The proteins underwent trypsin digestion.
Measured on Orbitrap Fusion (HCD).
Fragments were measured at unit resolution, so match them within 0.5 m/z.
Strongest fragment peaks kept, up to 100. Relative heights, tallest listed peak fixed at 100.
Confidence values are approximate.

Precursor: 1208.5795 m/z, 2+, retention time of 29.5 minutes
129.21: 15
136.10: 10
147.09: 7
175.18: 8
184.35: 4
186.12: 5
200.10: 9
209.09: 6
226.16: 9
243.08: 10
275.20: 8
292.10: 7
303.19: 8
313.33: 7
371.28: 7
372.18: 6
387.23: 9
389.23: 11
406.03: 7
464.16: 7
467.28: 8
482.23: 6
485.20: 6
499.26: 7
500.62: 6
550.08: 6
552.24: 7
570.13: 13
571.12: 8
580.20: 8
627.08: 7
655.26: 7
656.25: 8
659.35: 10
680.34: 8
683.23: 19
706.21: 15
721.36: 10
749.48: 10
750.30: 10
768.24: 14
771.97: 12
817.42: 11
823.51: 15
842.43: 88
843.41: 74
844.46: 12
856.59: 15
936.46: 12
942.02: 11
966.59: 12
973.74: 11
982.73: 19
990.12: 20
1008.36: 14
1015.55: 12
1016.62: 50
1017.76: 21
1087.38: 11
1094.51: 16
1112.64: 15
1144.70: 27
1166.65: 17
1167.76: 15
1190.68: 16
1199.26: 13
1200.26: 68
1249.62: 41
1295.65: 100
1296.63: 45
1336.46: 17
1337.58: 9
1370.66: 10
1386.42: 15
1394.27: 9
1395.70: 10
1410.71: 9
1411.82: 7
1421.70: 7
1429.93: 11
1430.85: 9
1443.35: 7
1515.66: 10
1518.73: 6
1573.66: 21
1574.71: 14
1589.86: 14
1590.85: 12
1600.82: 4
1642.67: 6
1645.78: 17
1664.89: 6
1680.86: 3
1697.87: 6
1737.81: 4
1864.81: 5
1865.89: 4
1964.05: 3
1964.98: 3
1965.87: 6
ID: VTWAASLGDRSENADYQYNKK (almost certain)
Calculated mass: 2415.1455 Da | Bonds covered: 9 of 20 | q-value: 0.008 | Neutral mass: 2415.144 Da
Marked peaks:
* 1144.70 = b11
* 1573.66 = b15
* 1574.71 = b15 isotope
* 768.24 = b8-H2O
* 1015.55 = y18(2+)
* 389.23 = y3
* 749.48 = y12-H2O(2+)
* 1515.66 = y12
* 136.10 = imm. Y
* 1370.66 = b13-NH3
* 387.23 = b3
* 275.20 = y2
* 680.34 = y5
* 552.24 = y4
* 147.09 = y1
* 371.28 = y3-H2O
* 1864.81 = b17
* 1865.89 = b17 isotope